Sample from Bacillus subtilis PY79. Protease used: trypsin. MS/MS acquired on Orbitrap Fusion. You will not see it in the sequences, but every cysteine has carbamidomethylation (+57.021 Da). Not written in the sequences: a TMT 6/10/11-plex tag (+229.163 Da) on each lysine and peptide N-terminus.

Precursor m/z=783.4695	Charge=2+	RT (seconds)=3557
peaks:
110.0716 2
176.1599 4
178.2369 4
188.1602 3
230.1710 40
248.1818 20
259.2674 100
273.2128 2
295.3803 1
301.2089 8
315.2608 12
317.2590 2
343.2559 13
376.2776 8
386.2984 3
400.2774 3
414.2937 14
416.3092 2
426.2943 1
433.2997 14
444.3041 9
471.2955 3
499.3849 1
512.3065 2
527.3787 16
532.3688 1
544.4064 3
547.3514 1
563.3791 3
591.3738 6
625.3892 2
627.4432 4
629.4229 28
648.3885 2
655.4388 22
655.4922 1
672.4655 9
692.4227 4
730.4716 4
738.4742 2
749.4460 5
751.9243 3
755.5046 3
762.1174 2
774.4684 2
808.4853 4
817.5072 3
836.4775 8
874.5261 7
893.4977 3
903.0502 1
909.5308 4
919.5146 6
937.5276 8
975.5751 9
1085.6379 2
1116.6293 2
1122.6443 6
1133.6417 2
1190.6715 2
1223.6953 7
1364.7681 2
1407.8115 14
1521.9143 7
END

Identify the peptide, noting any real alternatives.
ITFTGSTPVGK
Est. probability: 0.99
Alternative assignments: -

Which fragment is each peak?
y1 (376.2776), y2 (433.2997), y3 (532.3688), y4 (629.4229), y5 (730.4716), y6 (817.5072), y7 (874.5261), y8 (975.5751), y9 (1122.6443), y10 (1223.6953), b1 (343.2559), b2 (444.3041), b3 (591.3738), b4 (692.4227), b5 (749.4460), b6 (836.4775), b7 (937.5276), b9 (1133.6417), b10 (1190.6715), b2-H2O (426.2943), b7-H2O (919.5146), a1 (315.2608), a2 (416.3092), a3 (563.3791), a6 (808.4853), a7 (909.5308), precursor-H2O^2 (774.4684), whole tag (230.1710)

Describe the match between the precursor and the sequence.
Calculated m/z: 783.4688; error: +0.9 ppm.

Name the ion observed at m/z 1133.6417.
The identity of the m/z 1133.6417 peak is b9: the first 9 residues (ITFTGSTPV), charge 1+.

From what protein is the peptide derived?
Succinate-semialdehyde dehydrogenase [NADP(+)] (gabD, P94428), residues 206 to 216.

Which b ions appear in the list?
b1, b2, b3, b4, b5, b6, b7, b9 and b10.